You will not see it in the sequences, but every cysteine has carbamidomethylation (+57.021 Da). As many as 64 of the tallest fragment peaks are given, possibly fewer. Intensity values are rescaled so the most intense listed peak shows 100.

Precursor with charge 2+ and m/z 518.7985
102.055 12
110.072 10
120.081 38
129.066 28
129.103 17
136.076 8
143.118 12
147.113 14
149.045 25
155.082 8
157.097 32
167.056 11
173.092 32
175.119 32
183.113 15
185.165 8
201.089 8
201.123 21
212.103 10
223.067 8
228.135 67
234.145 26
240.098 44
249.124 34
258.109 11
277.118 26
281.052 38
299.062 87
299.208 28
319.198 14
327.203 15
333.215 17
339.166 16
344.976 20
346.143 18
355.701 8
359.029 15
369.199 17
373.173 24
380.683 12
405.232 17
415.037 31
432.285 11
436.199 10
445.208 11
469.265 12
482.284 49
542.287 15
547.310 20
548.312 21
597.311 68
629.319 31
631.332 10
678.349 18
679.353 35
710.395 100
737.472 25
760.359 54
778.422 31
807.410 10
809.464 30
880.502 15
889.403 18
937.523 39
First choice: VGAVIDLGHR, probability 99%
Modifications: none
Calculated monoisotopic mass: 1035.5825 Da
Precursor mass error: -0.1 ppm
Share of listed intensity explained: 35%
Backbone bonds with an ion: 8 of 9
From protein: DUF58 domain-containing protein (VC_A0174, Q9KMZ2)
Taxon: Vibrio cholerae
Precursor neutral mass: 1035.582 Da
Stretches of unproven order: G8-H9
Interpreted peaks: 110.072 (imm H), 129.103 (a2), 157.097 (b2), 175.119 (y1), 228.135 (b3), 299.208 (a4), 327.203 (b4), 355.701 (y6++), 369.199 (y3), 405.232 (y7++), 469.265 (y9++), 482.284 (y4), 597.311 (y5), 710.395 (y6), 809.464 (y7), 880.502 (y8), 937.523 (y9)
Further peaks fit a co-eluting peptide: FEMSHMVR (2+), giving 277.118 (b2), 542.287 (y4), 629.319 (y5), 760.359 (y6), 889.403 (y7)

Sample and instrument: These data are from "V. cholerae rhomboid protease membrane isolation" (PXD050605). Taxonomy: Vibrio cholerae O1 biovar El Tor str. N16961. Digestion was done with trypsin. Acquisition was done on Orbitrap Fusion Lumos.